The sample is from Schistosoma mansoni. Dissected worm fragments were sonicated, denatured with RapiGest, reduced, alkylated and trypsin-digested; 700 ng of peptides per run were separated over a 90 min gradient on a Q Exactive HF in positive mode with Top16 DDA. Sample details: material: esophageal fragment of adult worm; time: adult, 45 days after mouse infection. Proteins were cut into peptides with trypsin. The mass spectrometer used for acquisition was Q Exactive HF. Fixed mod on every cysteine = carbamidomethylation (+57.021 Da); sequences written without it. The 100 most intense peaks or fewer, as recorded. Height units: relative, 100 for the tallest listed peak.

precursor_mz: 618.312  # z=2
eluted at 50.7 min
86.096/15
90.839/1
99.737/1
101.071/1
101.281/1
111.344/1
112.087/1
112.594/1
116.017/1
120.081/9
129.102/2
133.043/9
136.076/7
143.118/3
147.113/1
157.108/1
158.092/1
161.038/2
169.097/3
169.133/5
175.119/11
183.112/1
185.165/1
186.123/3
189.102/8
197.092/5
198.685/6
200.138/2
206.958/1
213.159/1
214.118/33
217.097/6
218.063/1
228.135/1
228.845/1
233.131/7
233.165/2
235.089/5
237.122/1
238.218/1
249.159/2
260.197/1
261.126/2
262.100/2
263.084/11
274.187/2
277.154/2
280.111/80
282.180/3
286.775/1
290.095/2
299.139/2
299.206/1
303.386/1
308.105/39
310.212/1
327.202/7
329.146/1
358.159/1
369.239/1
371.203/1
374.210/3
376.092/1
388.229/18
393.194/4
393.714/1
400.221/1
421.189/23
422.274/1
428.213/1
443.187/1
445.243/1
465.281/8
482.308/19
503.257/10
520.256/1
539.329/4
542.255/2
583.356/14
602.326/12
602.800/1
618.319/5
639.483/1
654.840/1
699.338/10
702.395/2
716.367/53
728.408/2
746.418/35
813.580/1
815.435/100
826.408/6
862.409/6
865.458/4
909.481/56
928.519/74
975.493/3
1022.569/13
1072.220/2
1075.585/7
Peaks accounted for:
- 175.119: y1 +R
- 274.187: y2 +V
- 388.229: y3 +N
- 503.257: y4 +D
- 602.326: y5 +V
- 716.367: y6 +N
- 815.435: y7 +V
- 928.519: y8 +I
- 1075.585: y9 +F
- 308.105: b2 +CF
- 421.189: b3 +I
- 520.256: b4 +V
- 157.108: y1-18
- 158.092: y1-17
- 371.203: y3-17
- 699.338: y6-17
- 290.095: b2-18
- 133.043: a1
- 280.111: a2
- 393.194: a3
- 185.165: internal IV-28
- 213.159: internal IV
- 329.146: internal NVD
- 428.213: internal VNVD
- 443.187: internal NVDN
- 86.096: immonium L/I
- 112.087: immonium R-17
- 120.081: immonium F
Call: CFIVNVDNVR
Confidence: 0.99
Elemental formula: C53H86N16O16S | Calculated mass: 1234.6128 Da | Matched intensity: 59% | Backbone bonds with an ion: 9 of 9 | Protein match: 60S acidic ribosomal protein P0 (C4PZS5) | Species: Schistosoma mansoni | Residues whose order the peaks leave open: none
Likely co-fragmented peptide: VNIYYTPPIR, 2+, precursor 618.34. Ions: b2 214.118, b3 327.202, y4 482.308, y5 583.356, y6 746.418, y7 909.481, y8 1022.569